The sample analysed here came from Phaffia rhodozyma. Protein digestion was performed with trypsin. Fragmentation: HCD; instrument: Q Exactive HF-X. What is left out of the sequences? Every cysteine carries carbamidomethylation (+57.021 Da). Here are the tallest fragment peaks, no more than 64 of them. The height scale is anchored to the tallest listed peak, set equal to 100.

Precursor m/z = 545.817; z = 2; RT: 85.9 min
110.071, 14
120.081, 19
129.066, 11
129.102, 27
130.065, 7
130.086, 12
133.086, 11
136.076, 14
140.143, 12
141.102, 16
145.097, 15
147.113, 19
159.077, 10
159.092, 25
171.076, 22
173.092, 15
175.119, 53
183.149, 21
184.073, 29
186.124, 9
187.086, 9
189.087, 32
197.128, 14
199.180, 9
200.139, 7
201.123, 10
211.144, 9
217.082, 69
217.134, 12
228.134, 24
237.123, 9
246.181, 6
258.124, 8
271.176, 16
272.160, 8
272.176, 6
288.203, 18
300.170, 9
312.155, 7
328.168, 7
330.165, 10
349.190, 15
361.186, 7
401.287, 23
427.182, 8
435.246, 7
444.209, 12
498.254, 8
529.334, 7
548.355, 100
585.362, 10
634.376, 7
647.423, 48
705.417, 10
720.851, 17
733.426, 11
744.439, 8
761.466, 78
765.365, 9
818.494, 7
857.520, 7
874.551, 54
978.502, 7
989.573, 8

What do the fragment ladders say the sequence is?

Neutral mass 1089.619 Da (precursor m/z 545.817, 2+).

The y ions, taken from the C-terminus, build up from water plus a proton (19.018):
y1 175.119: +156.101 = R
y2 288.203: +113.084 = L/I
y3 401.287: +113.084 = L/I
y4 548.355: +147.068 = F
y5 647.423: +99.068 = V
y6 761.466: +114.043 = N
y7 874.551: +113.085 = L/I
y8 989.573: +115.022 = D
The last y ion falls 101.05 short of MH+, which corresponds to T

Reading from the N-terminal end, the b series starts at a proton (1.007):
b2 217.082: +216.075 = a gap that fits D + T, or E + S (order open)
b3 330.165: +113.083 = L/I
b4 444.209: +114.044 = N

Match: TDLNVFILR, calculated mass 1089.618 Da. Telling L from I takes more than these masses.

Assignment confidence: very high, 99%
Identified fragments:
m/z 120.08: F immonium
m/z 175.12: y1
m/z 189.09: a2
m/z 200.14: internal LN-CO
m/z 217.08: b2
m/z 228.13: internal LN
m/z 271.18: y2-NH3
m/z 288.20: y2
m/z 312.16: b3-H2O
m/z 330.17: b3
m/z 361.19: internal NVF
m/z 401.29: y3
m/z 427.18: b4-NH3
m/z 444.21: b4
m/z 548.36: y4
m/z 647.42: y5
m/z 744.44: y6-NH3
m/z 761.47: y6
m/z 857.52: y7-NH3
m/z 874.55: y7
m/z 989.57: y8